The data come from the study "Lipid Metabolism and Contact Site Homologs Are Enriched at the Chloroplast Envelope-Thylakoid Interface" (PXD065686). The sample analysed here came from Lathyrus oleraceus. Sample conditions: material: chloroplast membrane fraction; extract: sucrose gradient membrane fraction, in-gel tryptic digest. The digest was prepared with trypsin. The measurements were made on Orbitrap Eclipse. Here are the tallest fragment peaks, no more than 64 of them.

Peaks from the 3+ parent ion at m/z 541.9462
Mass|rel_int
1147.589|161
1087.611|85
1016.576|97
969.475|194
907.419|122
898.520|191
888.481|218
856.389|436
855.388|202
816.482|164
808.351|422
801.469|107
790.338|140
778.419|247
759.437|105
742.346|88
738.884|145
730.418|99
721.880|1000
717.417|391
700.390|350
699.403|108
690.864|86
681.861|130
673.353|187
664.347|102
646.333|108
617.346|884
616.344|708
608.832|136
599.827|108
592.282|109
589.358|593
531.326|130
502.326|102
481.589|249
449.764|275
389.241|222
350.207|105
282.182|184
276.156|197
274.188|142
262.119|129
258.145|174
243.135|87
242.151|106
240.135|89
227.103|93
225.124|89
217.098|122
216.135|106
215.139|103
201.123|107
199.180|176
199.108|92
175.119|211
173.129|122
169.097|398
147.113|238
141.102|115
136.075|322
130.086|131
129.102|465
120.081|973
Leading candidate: FNSKDSEVQSLLEK, probability 0.99
Mods: none
Molecular formula: C70H114N18O26
Monoisotopic mass: 1622.8152 Da
Cleavages seen: 10 of 13
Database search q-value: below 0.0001
Source protein: Uncharacterized protein (KIW84_074098, A0A9D4VSV0)
Species: Pisum sativum
Stretches of unproven order: S3-K4, D5-E7
Fragment ions:
immonium F 120.081
y1-H2O 129.102
y1-NH3 130.086
y1 147.113
y2-H2O 258.145
b2 262.119
y2 276.156
y6-H2O²⁺ 350.207
y3 389.241
y4 502.326
y5 589.358
y12-NH3²⁺ 673.353
y12²⁺ 681.861
y6-H2O 699.403
y6-NH3 700.390
y6 717.417
y13²⁺ 738.884
b7-H2O 790.338
b7 808.351
y7 816.482
b8 907.419
y10 1147.589